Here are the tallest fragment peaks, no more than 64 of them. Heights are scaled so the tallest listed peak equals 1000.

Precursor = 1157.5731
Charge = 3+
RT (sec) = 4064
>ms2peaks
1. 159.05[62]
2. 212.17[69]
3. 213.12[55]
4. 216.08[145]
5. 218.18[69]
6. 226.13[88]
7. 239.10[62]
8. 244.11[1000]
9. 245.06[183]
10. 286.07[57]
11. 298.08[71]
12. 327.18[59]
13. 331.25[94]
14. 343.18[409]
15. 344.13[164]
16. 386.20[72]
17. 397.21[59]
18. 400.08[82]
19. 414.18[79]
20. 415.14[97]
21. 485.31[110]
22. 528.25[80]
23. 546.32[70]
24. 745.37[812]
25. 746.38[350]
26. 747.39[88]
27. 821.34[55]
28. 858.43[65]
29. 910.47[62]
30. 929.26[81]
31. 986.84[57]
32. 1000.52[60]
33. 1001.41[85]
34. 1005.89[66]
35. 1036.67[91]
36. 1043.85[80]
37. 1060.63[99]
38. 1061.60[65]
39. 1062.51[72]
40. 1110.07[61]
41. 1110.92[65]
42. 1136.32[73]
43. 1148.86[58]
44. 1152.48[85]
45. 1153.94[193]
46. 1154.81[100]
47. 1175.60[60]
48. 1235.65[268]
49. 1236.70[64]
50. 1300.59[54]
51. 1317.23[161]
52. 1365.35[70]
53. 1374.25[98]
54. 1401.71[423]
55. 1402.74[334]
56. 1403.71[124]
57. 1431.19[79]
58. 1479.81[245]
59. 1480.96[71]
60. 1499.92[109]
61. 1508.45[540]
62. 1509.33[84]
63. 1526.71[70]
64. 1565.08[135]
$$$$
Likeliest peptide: GWVLGPNNYYSFASQQ(deam)QKPEDTTIPSTELAK (prob. 30%); or GWVLGPNNYYSFASQ(deam)QQKPEDTTIPSTELAK (prob. 25%); or GWVLGPNNYYSFASQQQ(deam)KPEDTTIPSTELAK (prob. 25%)
Measured neutral mass: 3469.697 Da
Assignments (best match):
- imm W, 159.05
- a2, 216.08
- y2, 218.18
- b2-H2O, 226.13
- b2, 244.11
- y3, 331.25
- b3, 343.18
- a5, 485.31
- y7, 745.37
- y7 M+1, 746.38
- y8, 858.43
- y26+++, 986.84
- b9 or y18++, 1001.41
- y27+++, 1005.89
- y28+++, 1043.85
- y10, 1060.63
- y10 M+1, 1061.60
- y21++, 1153.94
- y11, 1175.60
- y22++, 1235.65
- y23++, 1317.23
- y24-H2O++, 1365.35
- y24++, 1374.25
- y13, 1401.71
- y13 M+1, 1402.74
- y25++, 1431.19
- y26++, 1479.81
- y27++, 1508.45
- y28++, 1565.08

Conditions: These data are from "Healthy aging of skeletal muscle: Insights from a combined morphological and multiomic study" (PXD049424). The sample was obtained from Homo sapiens. Sample details: material: skeletal muscle biopsy; clinical group: healthy (no neuromuscular disorder); extract: whole tissue protein lysate, tryptic digest. Digestion of the proteins employed trypsin. The mass spectrometer used was Orbitrap Fusion Lumos, with HCD as the fragmentation method. Fragment masses are of low resolution, good to about 0.5 m/z.